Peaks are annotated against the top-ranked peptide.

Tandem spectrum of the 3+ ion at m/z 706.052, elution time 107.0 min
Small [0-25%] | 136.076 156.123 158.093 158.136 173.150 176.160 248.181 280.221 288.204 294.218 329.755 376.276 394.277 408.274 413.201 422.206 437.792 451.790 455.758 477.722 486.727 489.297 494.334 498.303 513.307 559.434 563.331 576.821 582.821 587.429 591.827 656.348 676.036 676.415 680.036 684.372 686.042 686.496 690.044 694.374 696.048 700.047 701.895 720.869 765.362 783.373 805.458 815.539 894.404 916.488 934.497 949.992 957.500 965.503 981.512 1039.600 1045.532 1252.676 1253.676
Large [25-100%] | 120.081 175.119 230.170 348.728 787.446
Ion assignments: -
Rank 1: none found

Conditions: Organism of origin: Mus musculus. The sample: material: spinal cord, Triton X-100 insoluble fraction; extract: 0.5% Triton X-100 insoluble fraction. Digestion enzyme: trypsin. The mass spectrometer used for acquisition was Orbitrap Fusion Lumos.